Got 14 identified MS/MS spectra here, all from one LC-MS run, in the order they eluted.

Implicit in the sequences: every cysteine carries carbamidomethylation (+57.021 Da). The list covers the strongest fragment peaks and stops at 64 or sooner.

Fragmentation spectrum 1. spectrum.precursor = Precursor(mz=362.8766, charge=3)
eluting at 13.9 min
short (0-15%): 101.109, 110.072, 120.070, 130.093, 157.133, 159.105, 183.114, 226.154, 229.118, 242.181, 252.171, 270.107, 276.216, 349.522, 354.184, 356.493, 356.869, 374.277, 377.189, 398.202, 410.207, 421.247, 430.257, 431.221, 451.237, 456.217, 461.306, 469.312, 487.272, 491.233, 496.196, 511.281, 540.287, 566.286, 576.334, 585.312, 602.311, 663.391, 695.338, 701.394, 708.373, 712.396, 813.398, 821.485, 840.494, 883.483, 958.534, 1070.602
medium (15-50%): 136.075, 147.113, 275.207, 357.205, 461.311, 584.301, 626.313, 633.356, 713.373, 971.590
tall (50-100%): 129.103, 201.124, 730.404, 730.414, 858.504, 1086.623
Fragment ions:
147.113: y1 +K
275.207: y2 +K
374.277: y3 +V
461.306: y4 +S
576.334: y5 +D
633.356: y6 +G
730.414: y7 +P
858.504: y8 +K
971.590: y9 +L
229.118: b2 +DL
511.281: b5 +KPG
626.313: b6 +D
129.103: y1-H2O
712.396: y7-H2O
713.373: y7-NH3
840.494: y8-H2O
421.247: y8-NH3++
695.338: b7-H2O
398.202: b8-NH3++
201.124: a2
356.869: prec-H2O+++
357.205: prec-NH3+++
226.154: internal KP
270.107: internal PGD
584.301: internal PGDSVK
101.109: imm(K)
Candidates, best first: {"DLKPGDSVKK": "99%"}

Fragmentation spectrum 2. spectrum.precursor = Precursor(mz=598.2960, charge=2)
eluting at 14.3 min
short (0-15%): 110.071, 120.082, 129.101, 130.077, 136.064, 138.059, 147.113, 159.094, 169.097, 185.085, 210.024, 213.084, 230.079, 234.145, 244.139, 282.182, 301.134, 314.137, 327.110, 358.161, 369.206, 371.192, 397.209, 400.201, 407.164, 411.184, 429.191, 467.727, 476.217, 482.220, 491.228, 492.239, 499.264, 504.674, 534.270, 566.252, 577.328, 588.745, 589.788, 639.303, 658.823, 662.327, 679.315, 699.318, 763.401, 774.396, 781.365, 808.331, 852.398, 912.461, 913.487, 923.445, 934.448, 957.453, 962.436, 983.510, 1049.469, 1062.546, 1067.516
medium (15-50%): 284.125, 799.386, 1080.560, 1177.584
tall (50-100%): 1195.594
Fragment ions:
147.113: y1 +K
234.145: y2 +S
499.264: y4 +QH
662.327: y5 +Y
799.386: y6 +H
400.201: y6++
912.461: y7 +I
983.510: y8 +A
1080.560: y9 +P
213.084: b2 +DP
284.125: b3 +A
397.209: b4 +I
534.270: b5 +H
962.436: b8 +YQH
1049.469: b9 +S
129.101: y1-H2O
781.365: y6-H2O
1062.546: y9-H2O
679.315: b6-H2O
589.788: prec-NH3++
1195.594: prec
169.097: internal PA
282.182: internal PAI
429.191: internal HYQ
566.252: internal HYQH
110.071: imm(H)
Candidates, best first: {"DPAIHYQHSK": "99%"}

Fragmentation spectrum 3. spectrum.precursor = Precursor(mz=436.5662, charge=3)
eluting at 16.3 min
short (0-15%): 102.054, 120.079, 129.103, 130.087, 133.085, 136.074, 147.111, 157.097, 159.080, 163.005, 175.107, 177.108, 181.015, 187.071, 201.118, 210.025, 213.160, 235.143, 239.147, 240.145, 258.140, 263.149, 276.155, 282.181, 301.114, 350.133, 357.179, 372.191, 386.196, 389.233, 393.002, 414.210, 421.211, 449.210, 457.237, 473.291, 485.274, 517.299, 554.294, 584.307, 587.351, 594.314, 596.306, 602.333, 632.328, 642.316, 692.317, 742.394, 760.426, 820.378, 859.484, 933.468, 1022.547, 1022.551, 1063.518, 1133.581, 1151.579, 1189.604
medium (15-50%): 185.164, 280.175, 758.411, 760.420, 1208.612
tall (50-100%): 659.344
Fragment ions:
147.111: y1 +K
276.155: y2 +E
389.233: y3 +I
517.299: y4 +Q
632.328: y5 +D
760.420: y6 +K
859.484: y7 +V
1022.551: y8 +Y
1151.579: y9 +E
1208.612: y10 +G
157.097: b2 +VG
449.210: b4 +EY
130.087: y1-NH3
1133.581: y9-H2O
596.306: y10-NH3++
659.344: b6-NH3
129.103: a2
258.140: a3
187.071: internal GE
350.133: internal GEY
485.274: internal KDQI
102.054: imm(E)
136.074: imm(Y)
Candidates, best first: {"VGEYVKDQIEK": "99%"}

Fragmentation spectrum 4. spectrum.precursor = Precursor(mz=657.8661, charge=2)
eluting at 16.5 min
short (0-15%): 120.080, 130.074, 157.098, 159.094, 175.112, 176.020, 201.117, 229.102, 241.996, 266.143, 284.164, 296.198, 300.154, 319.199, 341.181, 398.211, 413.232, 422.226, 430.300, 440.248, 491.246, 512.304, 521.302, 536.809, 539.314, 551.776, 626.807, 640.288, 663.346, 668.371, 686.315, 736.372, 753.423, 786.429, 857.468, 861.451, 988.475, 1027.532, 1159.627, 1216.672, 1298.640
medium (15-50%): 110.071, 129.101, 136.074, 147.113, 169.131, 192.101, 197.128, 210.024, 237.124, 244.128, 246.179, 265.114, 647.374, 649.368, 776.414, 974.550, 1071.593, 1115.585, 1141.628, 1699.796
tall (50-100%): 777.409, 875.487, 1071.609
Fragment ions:
147.113: y1 +K
319.199: y3 +TA
647.374: y7
776.414: y8 +E
875.487: y9 +V
974.550: y10 +V
1071.609: y11 +P
157.098: b2 +VG
244.128: b3 +S
341.181: b4 +P
440.248: b5 +V
539.314: b6 +V
668.371: b7 +E
857.468: y9-H2O
1141.628: y12-NH3
521.302: b6-H2O
129.101: a2
296.198: internal PVV
Candidates, best first: {"VGSPVVEGATVTAK": "99%"}

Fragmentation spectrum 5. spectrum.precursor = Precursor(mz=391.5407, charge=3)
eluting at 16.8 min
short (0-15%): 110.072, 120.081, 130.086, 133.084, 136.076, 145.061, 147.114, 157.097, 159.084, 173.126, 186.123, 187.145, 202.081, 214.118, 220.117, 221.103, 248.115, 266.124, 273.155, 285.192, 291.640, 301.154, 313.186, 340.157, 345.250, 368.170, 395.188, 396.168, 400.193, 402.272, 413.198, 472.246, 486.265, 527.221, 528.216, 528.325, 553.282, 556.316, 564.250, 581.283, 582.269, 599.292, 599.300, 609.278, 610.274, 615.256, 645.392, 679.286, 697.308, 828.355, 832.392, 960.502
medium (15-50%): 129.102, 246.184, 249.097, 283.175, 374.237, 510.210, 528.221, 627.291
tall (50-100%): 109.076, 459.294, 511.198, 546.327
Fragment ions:
147.114: y1 +K
246.184: y2 +V
345.250: y3 +V
173.126: y3++
402.272: y4 +G
459.294: y5 +G
546.327: y6 +S
645.392: y7 +V
266.124: b2 +QH
413.198: b3 +F
528.221: b4 +D
627.291: b5 +V
828.355: b8 +SGG
129.102: y1-H2O
130.086: y1-NH3
248.115: b2-H2O
249.097: b2-NH3
395.188: b3-H2O
396.168: b3-NH3
510.210: b4-H2O
511.198: b4-NH3
609.278: b5-H2O
610.274: b5-NH3
599.292: a5
145.061: internal SG
157.097: internal GV
202.081: internal SGG
214.118: internal GGV
301.154: internal VSGG
313.186: internal GGVV
110.072: imm(H)
120.081: imm(F)
Candidates, best first: {"QHFDVSGGVVK": "99%"}

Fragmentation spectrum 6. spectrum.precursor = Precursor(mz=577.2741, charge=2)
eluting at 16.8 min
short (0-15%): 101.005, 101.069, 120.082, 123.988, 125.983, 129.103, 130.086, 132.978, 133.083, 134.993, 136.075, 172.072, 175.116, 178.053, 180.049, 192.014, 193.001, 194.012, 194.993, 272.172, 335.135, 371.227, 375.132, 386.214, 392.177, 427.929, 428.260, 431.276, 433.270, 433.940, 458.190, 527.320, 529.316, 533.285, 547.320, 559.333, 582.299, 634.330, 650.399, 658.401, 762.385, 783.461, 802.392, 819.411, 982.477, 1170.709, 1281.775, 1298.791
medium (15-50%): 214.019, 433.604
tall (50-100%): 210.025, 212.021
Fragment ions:
175.116: y1 +R
272.172: y2 +P
386.214: y3 +N
533.285: y4 +F
634.330: y5 +T
762.385: y6 +Q
819.411: y7 +G
982.477: y8 +Y
172.072: b2 +GN
335.135: b3 +Y
375.132: b4-NH3
101.069: imm(Q)
120.082: imm(F)
136.075: imm(Y)
Candidates, best first: {"GNYGQTFNPR": "90%"}

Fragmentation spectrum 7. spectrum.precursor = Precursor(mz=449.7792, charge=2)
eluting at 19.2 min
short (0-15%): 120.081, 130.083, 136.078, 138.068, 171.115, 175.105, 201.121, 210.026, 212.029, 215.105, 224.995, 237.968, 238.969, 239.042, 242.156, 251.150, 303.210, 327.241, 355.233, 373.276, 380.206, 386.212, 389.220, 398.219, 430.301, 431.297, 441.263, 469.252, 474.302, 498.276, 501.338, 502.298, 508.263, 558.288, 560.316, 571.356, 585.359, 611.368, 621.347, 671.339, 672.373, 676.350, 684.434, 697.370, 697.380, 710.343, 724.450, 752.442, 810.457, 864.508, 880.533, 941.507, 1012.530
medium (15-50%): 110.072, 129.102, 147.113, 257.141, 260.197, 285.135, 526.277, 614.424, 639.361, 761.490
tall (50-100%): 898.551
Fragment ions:
147.113: y1 +K
260.197: y2 +L
373.276: y3 +I
430.301: y4 +G
501.338: y5 +A
614.424: y6 +I
761.490: y7 +F
285.135: b2 +HF
398.219: b3 +I
469.252: b4 +A
526.277: b5 +G
639.361: b6 +I
752.442: b7 +L
129.102: y1-H2O
380.206: b3-H2O
508.263: b5-H2O
621.347: b6-H2O
257.141: a2
611.368: a6
724.450: a7
441.263: prec-NH3++
898.551: prec
355.233: internal IAGI
389.220: internal FIAG
110.072: imm(H)
120.081: imm(F)
Candidates, best first: {"HFIAGILK": "99%"}
Likely also present: LQVDTNIAMIHAADKR/4 at m/z 449.74, with y5 560.316, b6 671.339, y6 697.370, y7 810.457, y9 1012.530

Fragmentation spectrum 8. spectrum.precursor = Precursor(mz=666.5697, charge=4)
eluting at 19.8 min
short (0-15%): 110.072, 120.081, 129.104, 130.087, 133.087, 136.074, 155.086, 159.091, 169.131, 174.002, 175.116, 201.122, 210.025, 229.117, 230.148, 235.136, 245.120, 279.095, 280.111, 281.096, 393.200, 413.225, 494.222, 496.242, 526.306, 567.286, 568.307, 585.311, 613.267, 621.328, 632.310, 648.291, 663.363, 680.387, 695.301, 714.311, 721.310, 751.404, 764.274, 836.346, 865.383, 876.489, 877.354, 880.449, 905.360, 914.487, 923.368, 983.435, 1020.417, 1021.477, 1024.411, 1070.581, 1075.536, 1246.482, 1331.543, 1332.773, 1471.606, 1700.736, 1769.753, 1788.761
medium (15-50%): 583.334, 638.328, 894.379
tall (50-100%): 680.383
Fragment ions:
175.116: y1 +R
413.225: y3 +TH
526.306: y4 +L
583.334: y5 +G
680.383: y6 +P
876.489: y8 +PV
230.148: b2 +TK
621.328: b5 +YDL
865.383: b7 +ED
1075.536: b9 +PL
1700.736: b14
894.379: b15++ +S
663.363: y6-NH3
1769.753: b15-H2O
983.435: b17-H2O++
201.122: internal DL-CO
229.117: internal DL
279.095: internal YD
721.310: internal PLHEDE
110.072: imm(H)
136.074: imm(Y)
Candidates, best first: {"TKYDLEDPLHEDEDSPVPGLTHR": "99%"}

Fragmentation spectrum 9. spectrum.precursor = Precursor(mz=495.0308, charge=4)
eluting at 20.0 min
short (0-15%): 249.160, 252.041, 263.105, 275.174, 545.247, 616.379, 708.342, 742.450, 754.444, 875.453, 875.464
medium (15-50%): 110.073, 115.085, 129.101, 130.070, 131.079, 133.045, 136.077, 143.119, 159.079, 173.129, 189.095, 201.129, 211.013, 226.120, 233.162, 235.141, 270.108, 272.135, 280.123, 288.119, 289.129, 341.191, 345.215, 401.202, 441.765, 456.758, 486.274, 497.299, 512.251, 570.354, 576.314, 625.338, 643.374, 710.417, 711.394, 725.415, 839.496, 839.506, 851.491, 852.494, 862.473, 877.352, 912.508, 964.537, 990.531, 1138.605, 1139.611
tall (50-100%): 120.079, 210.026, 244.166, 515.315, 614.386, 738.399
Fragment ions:
244.166: y2 +PK
345.215: y3 +T
515.315: y5 +GL
614.386: y6 +V
742.450: y7 +Q
839.496: y8 +P
159.079: b2 +AS
288.119: b3 +E
401.202: b4 +I
912.508: b8
456.758: b8++
1138.605: b10 +PE
129.101: y1-H2O
497.299: y5-H2O
249.160: y5-H2O++
725.415: y7-NH3
270.108: b3-H2O
Candidates, best first: {"ASEILLREPEPQVGLTPK": "99%"}

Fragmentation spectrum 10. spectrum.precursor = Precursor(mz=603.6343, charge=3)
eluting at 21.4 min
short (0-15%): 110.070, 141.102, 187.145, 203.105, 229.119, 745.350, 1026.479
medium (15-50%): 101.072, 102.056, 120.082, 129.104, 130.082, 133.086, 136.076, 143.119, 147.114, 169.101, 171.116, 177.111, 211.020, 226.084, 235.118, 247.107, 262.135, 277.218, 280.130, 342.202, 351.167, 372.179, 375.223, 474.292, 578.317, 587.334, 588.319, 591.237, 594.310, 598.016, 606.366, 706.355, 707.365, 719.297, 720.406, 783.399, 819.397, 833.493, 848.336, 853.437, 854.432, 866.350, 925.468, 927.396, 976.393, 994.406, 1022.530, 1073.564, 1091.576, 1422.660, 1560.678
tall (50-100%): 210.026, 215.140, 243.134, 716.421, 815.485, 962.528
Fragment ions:
147.114: y1 +K
262.135: y2 +D
375.223: y3 +L
474.292: y4 +V
716.421: y6 +LE
815.485: y7 +V
783.399: y13++
866.350: b7
994.406: b8 +Q
129.104: y1-H2O
226.084: b2-H2O
591.237: b5-H2O
719.297: b6-H2O
848.336: b7-H2O
976.393: b8-H2O
102.056: a1
342.202: internal VLE
101.072: imm(Q)
110.070: imm(H)
Candidates, best first: {"ENPHMQEQVLEVLDK": "99%"}

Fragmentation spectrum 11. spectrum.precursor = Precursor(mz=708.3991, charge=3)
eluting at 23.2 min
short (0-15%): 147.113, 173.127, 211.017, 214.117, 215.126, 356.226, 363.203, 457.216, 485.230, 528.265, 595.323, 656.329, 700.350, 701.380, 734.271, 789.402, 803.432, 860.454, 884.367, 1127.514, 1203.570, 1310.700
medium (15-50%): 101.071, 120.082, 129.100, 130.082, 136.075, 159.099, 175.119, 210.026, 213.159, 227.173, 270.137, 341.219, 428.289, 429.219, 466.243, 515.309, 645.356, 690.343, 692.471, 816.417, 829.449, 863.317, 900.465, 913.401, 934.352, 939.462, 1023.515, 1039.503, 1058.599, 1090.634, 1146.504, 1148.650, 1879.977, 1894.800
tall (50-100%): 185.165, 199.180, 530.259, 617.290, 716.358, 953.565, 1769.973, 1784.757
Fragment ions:
147.113: y1 +K
428.289: y4 +PLA
515.309: y5 +S
953.565: y9
1090.634: y10 +H
1310.700: y12 +YG
227.173: b2 +LI
1879.977: y17-NH3
199.180: a2
101.071: imm(Q)
120.082: imm(F)
136.075: imm(Y)
Candidates, best first: {"LIQPTFIYGHPVEISPLAK": "90%"}

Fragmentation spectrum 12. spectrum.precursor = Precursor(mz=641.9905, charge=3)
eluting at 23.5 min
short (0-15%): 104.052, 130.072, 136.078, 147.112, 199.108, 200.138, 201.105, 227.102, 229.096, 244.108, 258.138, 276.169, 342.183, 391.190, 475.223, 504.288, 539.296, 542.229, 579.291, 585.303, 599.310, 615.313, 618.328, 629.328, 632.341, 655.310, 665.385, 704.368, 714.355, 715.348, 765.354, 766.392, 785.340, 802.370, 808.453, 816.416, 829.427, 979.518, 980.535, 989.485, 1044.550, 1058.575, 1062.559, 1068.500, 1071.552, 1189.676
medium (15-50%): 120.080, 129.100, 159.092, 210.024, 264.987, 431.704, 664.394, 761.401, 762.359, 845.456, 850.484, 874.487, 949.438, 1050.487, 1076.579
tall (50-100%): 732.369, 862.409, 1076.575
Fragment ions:
579.291: y4
765.354: y6 +GE
862.409: y7 +P
431.704: y7++
949.438: y8 +S
475.223: y8++
1050.487: y9 +T
761.401: b7
874.487: b8 +I
1062.559: b10 +TS
1044.550: b10-H2O
104.052: imm(M)
120.080: imm(F)
Candidates, best first: {"KPSLFGMITSPGEQFER": "90%"}

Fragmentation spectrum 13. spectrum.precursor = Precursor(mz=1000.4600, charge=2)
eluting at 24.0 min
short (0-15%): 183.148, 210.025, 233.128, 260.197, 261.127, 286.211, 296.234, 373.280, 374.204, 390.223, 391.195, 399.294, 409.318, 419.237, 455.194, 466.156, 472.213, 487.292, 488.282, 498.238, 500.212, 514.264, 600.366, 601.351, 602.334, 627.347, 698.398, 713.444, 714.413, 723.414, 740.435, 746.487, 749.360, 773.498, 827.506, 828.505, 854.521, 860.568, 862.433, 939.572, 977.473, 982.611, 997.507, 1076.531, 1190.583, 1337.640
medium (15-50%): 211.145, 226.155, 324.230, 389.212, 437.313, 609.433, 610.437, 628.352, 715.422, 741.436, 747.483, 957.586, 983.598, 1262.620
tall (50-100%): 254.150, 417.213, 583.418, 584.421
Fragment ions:
419.237: y3 +PFR
749.360: y6 +SEN
862.433: y7 +L
977.473: y8 +D
1076.531: y9 +V
1190.583: y10 +N
1337.640: y11 +F
500.212: b5
472.213: a5
Candidates, best first: {"GDNNVYFNVDLSENPFR": "90%"}

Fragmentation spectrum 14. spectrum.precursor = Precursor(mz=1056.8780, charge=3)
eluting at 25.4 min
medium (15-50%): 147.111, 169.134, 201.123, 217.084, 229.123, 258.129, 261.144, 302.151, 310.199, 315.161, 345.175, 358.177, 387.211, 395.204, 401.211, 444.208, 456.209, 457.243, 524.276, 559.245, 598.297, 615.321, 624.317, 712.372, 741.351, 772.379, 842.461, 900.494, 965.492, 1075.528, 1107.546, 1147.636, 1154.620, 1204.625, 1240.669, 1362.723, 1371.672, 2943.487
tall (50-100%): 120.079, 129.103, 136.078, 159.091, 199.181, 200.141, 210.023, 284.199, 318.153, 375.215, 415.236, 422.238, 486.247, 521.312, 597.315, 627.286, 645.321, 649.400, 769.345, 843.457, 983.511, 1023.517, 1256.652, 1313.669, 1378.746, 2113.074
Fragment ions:
147.111: y1 +K
422.238: y3 +FQ
521.312: y4 +V
649.400: y5 +K
1147.636: y10
1362.723: y12 +SQ
284.199: b3 +IIG
199.181: a2
444.208: internal INTD
120.079: imm(F)
136.078: imm(Y)
Candidates, best first: {"IIGM(+15.99)LNSINTDIDNLYSQGQEAIKVFQK": "90%"}

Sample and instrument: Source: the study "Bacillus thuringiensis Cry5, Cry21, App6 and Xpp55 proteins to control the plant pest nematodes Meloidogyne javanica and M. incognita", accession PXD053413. The sample derives from Bacillus thuringiensis. The study tested the toxicity of Bacillus thuringiensis crystal proteins (Cry5, Cry21, App6, Xpp55) against the root-knot nematodes Meloidogyne javanica and M. incognita, in vitro and in planta with wild Bt strains. A single proteomic run was acquired, probably to identify the crystal proteins of a Bt strain. The proteins had been digested by trypsin. Run on TripleTOF 6600.